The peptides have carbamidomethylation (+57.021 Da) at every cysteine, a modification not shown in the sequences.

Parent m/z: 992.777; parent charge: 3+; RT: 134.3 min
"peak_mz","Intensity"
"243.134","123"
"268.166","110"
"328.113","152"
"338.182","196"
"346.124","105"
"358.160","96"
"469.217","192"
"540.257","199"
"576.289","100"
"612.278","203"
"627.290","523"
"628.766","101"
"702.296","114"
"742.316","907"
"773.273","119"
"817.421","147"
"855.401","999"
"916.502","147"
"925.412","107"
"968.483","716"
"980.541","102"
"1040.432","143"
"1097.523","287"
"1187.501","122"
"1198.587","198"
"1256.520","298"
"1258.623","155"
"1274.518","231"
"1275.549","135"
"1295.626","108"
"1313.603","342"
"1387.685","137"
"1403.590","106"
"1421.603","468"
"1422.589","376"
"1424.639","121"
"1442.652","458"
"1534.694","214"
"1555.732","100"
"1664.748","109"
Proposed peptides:
* GPLPSCPSEDFSFIEDTEILDSAMYR | 99%
PTMs: only the fixed ones
Formula: C130H194N30O46S2
Share of listed intensity explained: 81%
Backbone bonds with an ion: 18 of 25
Observed mass: 2975.309 Da
Residues whose order the peaks leave open: G1-L3, P4-C6, P7-E9, Y25-R26
Fragment assignments: int. IE (243.134); b3 (268.166); int. EDT-H2O (328.113); y2 (338.182); int. EDT (346.124); int. IED (358.160); y3 (469.217); y4 (540.257); b6 (612.278); y5 (627.290); y6 (742.316); y7 (855.401); b9 (925.412); y8 (968.483); b10 (1040.432); y9 (1097.523); b11 (1187.501); y10 (1198.587); b12-H2O (1256.520); b12 (1274.518); y11 (1313.603); b13-H2O (1403.590); b13 (1421.603); y12-H2O (1424.639); y12 (1442.652); b14 (1534.694); y13 (1555.732)

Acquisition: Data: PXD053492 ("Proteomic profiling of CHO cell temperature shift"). In terms of species, the sample is from Cricetulus griseus. Protease for the digest: trypsin. Fragmentation by HCD; spectra measured on Orbitrap Eclipse.